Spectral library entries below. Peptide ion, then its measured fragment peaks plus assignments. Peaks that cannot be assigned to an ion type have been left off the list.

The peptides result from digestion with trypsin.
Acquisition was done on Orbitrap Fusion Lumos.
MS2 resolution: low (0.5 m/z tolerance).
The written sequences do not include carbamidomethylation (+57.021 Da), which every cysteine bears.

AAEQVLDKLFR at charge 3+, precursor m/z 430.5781
175.20 6 y1
244.24 3 a3
272.11 2 b3
322.26 12 y2
396.45 20 y6++
400.24 4 b4
435.32 21 y3
445.75 15 y7++
510.04 17 y8++
563.37 40 y4
565.53 67 y9-H2O++
574.52 34 y9++
610.05 44 y10++
678.42 62 y5
774.50 6 y6-NH3
791.49 100 y6
873.49 2 y7-NH3
890.57 69 y7
1001.58 9 y8-NH3
1018.63 14 y8
Est. probability: 0.99

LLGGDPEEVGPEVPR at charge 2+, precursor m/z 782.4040
199.18 14 a2
227.23 10 b2
272.21 7 y2
371.36 4 y3
456.30 12 b5
554.97 18 y10++
597.41 10 y5
654.40 41 y6
682.47 5 b7
753.50 21 y7
773.57 5 parent-H2O++
811.47 5 b8
882.47 18 y8
910.53 8 b9
967.55 5 b10
1011.60 10 y9
1047.56 4 b11-NH3
1108.61 100 y10
1223.60 8 y11
1280.61 9 y12
1337.67 50 y13
Est. probability: 0.99

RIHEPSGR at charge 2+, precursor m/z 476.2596
175.23 15 y1
341.82 27 y6++
407.26 25 b3
416.30 100 y4
519.22 14 b4-NH3
536.30 100 b4
545.39 24 y5
682.35 38 y6
777.42 43 b7
795.42 79 y7
Est. probability: 0.99

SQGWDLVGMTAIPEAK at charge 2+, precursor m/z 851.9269
216.11 13 b2
218.18 9 y2
273.19 9 b3
426.34 5 y4-H2O
444.28 100 y4
539.28 8 y5-H2O
557.32 13 y5
574.25 8 b5
628.39 9 y6
659.28 5 a6
669.37 10 b6-H2O
687.41 8 b6
729.41 14 y7
758.40 5 a7
768.49 5 b7-H2O
786.46 13 b7
860.51 10 y8
917.52 54 y9
956.61 5 b9-H2O
974.55 25 b9
1016.61 27 y10
1129.65 13 y11
1244.71 20 y12
1487.76 13 y14
Est. probability: 0.99